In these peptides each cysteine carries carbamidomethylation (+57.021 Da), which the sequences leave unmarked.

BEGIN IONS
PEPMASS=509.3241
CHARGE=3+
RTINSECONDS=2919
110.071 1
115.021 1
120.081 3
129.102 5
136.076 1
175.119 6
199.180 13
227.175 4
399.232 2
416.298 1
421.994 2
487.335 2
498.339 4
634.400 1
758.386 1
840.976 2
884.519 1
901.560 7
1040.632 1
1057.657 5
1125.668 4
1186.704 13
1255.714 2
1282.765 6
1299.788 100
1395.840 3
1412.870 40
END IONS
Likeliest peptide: LLLERPGLFAIKR, 99%
Modified residues: none; Molecular formula: C72H124N20O16; Mass error: +0.0 ppm; Matched intensity: 90%; From protein: Large ribosomal subunit protein uL3m (CAALFM_CR00490WA, A0A1D8PRP6); Species: Candida albicans
Peak assignments: 175.119 is y1, 416.298 is y3, 487.335 is y4, 634.400 is y5, 901.560 is y8, 1057.657 is y9, 1186.704 is y10, 1299.788 is y11, 1412.870 is y12, 227.175 is b2, 1040.632 is y9-NH3, 1282.765 is y11-NH3, 1395.840 is y12-NH3, 199.180 is a2, 399.232 is int. LER, 120.081 is immonium F

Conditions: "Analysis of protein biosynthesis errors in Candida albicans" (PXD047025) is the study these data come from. organism=Candida albicans. The sample: strain: T0; genotype: wild type; material: cells; medium: YPD; time: exponential phase (OD 1.0-1.5). Proteins were digested with trypsin. Instrument: Q Exactive.